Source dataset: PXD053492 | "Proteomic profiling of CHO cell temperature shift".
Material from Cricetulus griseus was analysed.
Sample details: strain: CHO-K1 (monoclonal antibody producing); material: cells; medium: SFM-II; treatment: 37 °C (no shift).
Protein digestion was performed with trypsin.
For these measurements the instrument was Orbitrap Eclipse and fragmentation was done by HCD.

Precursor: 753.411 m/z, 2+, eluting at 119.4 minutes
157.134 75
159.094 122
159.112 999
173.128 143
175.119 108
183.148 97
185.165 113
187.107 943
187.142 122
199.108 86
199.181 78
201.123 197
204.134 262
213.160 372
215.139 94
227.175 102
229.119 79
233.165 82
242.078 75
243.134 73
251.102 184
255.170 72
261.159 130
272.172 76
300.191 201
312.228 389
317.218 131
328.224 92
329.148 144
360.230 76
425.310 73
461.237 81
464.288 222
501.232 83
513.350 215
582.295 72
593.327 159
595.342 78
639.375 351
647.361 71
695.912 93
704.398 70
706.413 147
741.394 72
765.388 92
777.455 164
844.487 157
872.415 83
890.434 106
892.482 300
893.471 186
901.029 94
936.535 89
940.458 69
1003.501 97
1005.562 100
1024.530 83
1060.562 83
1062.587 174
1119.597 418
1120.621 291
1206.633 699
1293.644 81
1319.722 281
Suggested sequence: SVLSGGLDALEFIGK
Confidence: 0.85
Close rivals: SVISGGLDALEFIGK, 0.15
Mass alone cannot separate the I and L versions.
Elemental formula: C68H112N16O22; Calculated monoisotopic mass: 1504.8137 Da; Intensity explained: 60%; Backbone bonds with an ion: 12 of 14; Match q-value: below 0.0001; Observed mass: 1504.807 Da; Order taken from the database: S1-V2, G14-K15
Fragment annotation (first sequence): 159.112 a2 | 173.128 internal-LS-28 | 185.165 internal-VL-28 | 187.107 b2 | 201.123 internal-LS | 204.134 y2 | 213.160 internal-VL | 215.139 internal-LE-28 | 229.119 internal-LD | 233.165 internal-FI-28 | 243.134 internal-LE | 261.159 internal-FI | 300.191 b3 | 317.218 y3 | 461.237 internal-ALEF | 464.288 y4 | 593.327 y5 | 706.413 y6 | 777.455 y7 | 892.482 y8 | 1005.562 y9 | 1024.530 b11-18 | 1062.587 y10 | 1119.597 y11 | 1206.633 y12 | 1319.722 y13